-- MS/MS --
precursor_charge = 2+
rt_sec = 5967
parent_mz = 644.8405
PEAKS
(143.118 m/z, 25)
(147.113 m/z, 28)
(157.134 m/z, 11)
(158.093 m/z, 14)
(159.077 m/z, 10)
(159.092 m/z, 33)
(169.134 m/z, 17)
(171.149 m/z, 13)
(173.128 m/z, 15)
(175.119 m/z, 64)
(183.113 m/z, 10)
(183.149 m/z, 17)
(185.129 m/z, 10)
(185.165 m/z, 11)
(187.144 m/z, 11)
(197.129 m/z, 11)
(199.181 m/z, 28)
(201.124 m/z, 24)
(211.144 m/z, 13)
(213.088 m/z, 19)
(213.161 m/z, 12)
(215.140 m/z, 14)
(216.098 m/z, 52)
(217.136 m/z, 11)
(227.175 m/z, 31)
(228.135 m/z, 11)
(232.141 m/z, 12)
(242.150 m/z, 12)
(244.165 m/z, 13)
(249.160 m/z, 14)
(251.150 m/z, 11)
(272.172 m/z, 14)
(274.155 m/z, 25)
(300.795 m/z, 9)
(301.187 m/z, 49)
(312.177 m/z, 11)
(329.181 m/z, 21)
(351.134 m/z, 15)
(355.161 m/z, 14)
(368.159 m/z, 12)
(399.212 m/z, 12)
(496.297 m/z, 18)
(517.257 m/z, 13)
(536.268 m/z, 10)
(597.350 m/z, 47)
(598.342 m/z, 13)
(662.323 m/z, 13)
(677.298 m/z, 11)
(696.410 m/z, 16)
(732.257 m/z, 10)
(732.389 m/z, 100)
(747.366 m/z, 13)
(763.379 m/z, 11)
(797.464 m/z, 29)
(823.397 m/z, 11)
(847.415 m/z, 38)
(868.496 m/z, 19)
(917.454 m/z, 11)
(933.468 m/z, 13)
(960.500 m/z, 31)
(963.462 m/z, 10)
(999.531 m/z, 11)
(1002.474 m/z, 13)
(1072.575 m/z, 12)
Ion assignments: y1-NH3 (158.093), b2 (159.077), y1 (175.119), b3 (216.098), GGI internal (228.135), a4 (301.187), y2 (312.177), b4 (329.181), y3 (399.212), y4 (536.268), y6 (732.389), y7 (847.415), y8 (960.500)
Match: TGGIIDPVHSHR
Est. probability: 99%
Modified residues: none | Chemical formula: C55H89N19O17 | Theoretical neutral mass: 1287.6684 Da | Share of listed intensity explained: 34% | Bond coverage: 9 of 11 | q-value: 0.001 | Precursor neutral mass: 1287.666 Da | Order taken from the database: T1-G2, P7-V8

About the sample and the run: The sample is from Rattus norvegicus. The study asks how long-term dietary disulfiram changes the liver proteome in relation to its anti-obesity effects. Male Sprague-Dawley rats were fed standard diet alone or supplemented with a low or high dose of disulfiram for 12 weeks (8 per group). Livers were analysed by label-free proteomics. Experimental condition: strain: Sprague-Dawley; material: liver; treatment: disulfiram; dose: 100 mg/kg body weight; medium: standard diet; time: 12 weeks. Proteins were subjected to digestion with trypsin. MS2 spectra: HCD, acquired on Q Exactive.